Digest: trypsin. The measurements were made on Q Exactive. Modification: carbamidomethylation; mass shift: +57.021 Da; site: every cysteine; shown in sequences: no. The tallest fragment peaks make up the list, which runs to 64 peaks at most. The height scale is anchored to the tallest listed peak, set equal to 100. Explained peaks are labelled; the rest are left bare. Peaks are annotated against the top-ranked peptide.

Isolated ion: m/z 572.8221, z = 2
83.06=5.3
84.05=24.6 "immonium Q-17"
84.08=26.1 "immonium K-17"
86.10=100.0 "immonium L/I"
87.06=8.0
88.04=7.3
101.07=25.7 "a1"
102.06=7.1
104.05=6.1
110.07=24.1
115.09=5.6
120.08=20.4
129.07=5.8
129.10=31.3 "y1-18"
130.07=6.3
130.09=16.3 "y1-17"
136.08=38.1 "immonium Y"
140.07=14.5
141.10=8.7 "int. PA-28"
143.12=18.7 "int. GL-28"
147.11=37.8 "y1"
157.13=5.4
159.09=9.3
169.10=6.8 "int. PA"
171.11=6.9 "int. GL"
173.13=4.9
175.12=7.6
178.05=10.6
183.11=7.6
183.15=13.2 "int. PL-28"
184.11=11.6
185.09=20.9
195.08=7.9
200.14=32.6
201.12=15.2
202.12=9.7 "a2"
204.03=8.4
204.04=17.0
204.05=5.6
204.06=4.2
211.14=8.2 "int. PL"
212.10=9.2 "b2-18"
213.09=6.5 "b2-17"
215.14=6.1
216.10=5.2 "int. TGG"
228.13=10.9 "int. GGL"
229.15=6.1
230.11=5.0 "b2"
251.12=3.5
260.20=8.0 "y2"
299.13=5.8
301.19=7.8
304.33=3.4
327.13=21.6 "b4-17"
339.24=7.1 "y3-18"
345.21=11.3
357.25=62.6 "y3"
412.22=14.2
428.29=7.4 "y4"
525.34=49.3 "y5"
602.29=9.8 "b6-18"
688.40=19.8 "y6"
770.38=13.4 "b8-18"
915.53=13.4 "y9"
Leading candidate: QTGGLYPAPLK
Match confidence: near certain
Modifications: none | Monoisotopic mass: 1143.6288 Da | Cleavages seen: 7 of 10 | Order not fixed by the main ion series: Q1-T2, G3-L5